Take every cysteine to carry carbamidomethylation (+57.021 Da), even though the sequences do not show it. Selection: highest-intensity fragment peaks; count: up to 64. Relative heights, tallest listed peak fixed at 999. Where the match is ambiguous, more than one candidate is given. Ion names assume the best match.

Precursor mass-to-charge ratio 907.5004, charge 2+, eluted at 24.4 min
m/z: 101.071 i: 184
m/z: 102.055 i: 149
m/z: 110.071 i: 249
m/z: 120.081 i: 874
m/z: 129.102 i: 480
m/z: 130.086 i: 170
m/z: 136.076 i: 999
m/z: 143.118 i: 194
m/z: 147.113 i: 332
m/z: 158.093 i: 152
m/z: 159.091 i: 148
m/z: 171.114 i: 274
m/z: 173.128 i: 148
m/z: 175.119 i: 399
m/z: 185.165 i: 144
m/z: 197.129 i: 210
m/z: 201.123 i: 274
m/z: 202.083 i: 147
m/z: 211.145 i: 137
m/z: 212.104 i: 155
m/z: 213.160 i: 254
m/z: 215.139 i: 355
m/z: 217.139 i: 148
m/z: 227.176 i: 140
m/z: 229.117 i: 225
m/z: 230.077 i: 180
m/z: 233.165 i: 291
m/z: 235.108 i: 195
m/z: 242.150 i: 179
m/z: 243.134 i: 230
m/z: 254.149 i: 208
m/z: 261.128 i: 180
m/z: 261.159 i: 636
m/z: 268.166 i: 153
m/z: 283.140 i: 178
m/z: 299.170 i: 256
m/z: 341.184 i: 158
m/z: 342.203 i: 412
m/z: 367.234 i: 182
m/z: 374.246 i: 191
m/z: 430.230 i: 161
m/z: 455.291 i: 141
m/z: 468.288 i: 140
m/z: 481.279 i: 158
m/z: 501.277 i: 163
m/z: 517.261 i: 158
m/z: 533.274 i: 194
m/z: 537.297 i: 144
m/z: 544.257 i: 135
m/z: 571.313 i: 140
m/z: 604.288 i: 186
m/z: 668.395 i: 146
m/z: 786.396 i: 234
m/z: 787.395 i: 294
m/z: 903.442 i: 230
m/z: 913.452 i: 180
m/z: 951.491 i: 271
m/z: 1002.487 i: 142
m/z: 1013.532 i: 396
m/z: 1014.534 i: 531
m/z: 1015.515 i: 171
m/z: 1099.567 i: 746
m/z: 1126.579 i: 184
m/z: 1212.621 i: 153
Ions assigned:
m/z 147.113: y(1)
m/z 430.230: y(4)
m/z 517.261: y(5)
m/z 604.288: y(6)
m/z 903.442: y(9)
m/z 1099.567: y(11)
m/z 261.159: b(2)
m/z 374.246: b(3)
m/z 129.102: y(1)-H2O
m/z 130.086: y(1)-NH3
m/z 233.165: a(2)
m/z 268.166: int. PVA
m/z 342.203: int. ILD
m/z 102.055: imm. E
m/z 120.081: imm. F
Proposed peptides:
#1 LFILDLPVADLSSPEGK (confidence 99%)
PTMs: none | Calculated monoisotopic mass: 1812.9873 Da | Precursor mass error: -0.6 ppm | Matched intensity: 32% | Cleavages seen: 8 of 16 | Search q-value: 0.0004 | Taxon: Vibrio cholerae | Residues the ladder does not order: L1-F2, L4-L6, P7-V8, A9-L11, P14-G16

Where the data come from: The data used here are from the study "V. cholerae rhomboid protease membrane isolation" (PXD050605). Biological source: Vibrio cholerae O1 biovar El Tor str. N16961. Conditions of this sample: strain: N16961; material: membrane fraction; fraction: gel band 10. Enzyme used for proteolysis: trypsin. The mass spectrometer used for acquisition was Orbitrap Fusion Lumos.